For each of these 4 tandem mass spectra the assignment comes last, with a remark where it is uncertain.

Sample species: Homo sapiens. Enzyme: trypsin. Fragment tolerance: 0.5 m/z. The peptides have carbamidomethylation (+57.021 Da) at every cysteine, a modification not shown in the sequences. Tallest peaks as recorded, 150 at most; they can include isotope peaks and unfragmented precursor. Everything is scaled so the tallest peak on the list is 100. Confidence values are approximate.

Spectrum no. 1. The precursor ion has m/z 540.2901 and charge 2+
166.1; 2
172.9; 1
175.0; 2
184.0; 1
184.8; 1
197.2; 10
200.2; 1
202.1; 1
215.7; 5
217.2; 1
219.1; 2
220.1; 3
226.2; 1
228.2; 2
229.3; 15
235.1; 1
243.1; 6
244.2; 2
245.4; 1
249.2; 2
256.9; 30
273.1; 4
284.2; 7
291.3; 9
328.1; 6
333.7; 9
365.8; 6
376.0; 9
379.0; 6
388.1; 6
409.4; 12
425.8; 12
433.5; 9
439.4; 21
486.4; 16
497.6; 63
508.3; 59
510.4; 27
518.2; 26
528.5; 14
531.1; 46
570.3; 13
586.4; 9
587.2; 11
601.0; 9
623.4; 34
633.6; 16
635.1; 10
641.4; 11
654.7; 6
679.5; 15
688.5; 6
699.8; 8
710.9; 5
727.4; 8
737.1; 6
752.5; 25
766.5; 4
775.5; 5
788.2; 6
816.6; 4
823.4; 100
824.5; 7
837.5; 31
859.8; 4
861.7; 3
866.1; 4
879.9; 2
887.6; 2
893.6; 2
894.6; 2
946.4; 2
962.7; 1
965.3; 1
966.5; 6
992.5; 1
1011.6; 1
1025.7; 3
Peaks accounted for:
y(3) +TYR	439.4
y(4) +A	510.4
y(5) +I	623.4
y(6) +E	752.5
y(7) +A	823.4
y(8) +E(+14.02)	966.5
b(3) +LE(+14.02)A	328.1
b(5) +EI	570.3
b(6) +A	641.4
a(2)	229.3
precursor-H2O++	531.1
y(7) 13C	824.5
Putative peptide: LE(+14.02)AEIATYR
P(correct): 0.90
Also possible: none found
Formula: C48H78N12O16; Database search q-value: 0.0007; Neutral mass: 1078.566 Da

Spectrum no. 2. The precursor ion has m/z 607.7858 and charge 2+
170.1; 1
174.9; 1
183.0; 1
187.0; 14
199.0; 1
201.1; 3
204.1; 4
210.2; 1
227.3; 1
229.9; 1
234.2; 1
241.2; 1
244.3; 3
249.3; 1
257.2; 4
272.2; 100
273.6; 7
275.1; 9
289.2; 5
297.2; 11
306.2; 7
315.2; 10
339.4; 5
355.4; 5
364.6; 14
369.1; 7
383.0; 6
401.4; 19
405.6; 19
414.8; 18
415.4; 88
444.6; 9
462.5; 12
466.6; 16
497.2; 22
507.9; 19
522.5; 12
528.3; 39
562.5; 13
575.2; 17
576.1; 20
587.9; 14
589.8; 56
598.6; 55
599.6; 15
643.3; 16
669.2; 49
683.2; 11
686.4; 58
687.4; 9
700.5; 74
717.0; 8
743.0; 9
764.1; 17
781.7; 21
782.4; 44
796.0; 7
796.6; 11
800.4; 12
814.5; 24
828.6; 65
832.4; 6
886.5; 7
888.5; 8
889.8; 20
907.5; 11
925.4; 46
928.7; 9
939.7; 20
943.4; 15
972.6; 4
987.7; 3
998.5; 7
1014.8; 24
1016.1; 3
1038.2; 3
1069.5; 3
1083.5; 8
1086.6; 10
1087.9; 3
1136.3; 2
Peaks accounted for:
y(2) +PR	272.2
y(3) +E(+14.02)	415.4
y(4) +I	528.3
y(5) +D	643.3
y(6) +G	700.5
y(7) +Q	828.6
y(7)++	414.8
y(9) +GE	1014.8
y(9)++	507.9
b(2) +EA	201.1
b(8)	800.4
b(9) +E(+14.02)	943.4
b(4)-H2O	369.1
b(5)-H2O	497.2
b(8)-H2O	782.4
b(9)-H2O	925.4
precursor-H2O++	598.6
Putative peptide: EAGEQGDIE(+14.02)PR
P(correct): 0.90
Also possible: none found
Formula: C49H79N15O21; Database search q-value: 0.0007; Neutral mass: 1213.557 Da

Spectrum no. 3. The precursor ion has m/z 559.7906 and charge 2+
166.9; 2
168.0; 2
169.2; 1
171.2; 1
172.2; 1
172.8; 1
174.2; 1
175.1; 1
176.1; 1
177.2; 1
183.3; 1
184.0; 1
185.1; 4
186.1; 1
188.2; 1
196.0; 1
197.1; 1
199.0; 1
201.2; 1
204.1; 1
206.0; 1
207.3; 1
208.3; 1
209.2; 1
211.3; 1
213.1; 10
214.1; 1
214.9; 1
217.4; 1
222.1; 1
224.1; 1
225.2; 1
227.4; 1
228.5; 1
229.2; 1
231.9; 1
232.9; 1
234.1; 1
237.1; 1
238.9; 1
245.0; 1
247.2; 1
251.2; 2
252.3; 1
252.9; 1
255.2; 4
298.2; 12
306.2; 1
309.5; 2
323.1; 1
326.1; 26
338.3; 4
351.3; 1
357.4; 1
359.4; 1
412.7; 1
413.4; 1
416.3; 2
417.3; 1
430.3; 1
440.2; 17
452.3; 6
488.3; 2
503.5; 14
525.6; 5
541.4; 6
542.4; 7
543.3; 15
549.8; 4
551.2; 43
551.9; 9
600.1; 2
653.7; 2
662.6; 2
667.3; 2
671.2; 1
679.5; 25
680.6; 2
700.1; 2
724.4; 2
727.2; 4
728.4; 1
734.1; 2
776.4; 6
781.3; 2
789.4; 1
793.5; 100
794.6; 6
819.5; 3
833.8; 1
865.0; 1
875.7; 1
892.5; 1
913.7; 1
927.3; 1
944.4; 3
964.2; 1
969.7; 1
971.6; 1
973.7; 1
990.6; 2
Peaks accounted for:
y(2) +YR	338.3
y(3) +N	452.3
y(5) +LN	679.5
y(6) +N	793.5
b(2) +(+26.02)-LW	326.1
b(3) +N	440.2
b(7)	944.4
y(5)-NH3	662.6
y(6)-NH3	776.4
a(2)	298.2
precursor-H2O++	551.2
y(5) 13C	680.6
y(6) 13C	794.6
Putative peptide: (+26.02)-LWNLNNYR
P(correct): 0.75
Also possible: none found
Neutral mass: 1117.567 Da

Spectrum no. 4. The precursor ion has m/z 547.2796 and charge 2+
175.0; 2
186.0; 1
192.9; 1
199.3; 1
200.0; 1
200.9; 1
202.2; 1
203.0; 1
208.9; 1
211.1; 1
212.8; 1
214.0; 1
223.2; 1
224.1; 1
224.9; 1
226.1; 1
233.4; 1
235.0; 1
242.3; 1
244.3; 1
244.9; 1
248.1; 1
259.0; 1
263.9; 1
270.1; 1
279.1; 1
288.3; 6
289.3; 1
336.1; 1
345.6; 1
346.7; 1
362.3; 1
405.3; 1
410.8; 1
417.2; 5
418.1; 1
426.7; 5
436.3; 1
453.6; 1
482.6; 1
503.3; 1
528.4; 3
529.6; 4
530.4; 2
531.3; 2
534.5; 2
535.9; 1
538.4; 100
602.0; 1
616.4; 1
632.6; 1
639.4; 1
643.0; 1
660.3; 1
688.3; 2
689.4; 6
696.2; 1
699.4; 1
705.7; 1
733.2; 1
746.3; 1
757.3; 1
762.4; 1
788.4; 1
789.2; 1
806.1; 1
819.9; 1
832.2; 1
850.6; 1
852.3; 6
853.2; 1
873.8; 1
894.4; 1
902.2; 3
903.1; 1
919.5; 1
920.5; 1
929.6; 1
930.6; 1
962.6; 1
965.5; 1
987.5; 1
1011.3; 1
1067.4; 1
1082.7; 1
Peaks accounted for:
y(1) +R	175.0
y(2) +I	288.3
y(3) +E	417.2
y(5) +E(+14.02)E	689.4
y(6) +Y	852.3
y(6)++	426.7
y(4)-H2O	528.4
precursor-H2O++	538.4
y(3) 13C	418.1
y(6) 13C	853.2
Putative peptide: QLYE(+14.02)EEIR
P(correct): 0.85
Also possible: none found
Formula: C48H76N12O17; Neutral mass: 1092.545 Da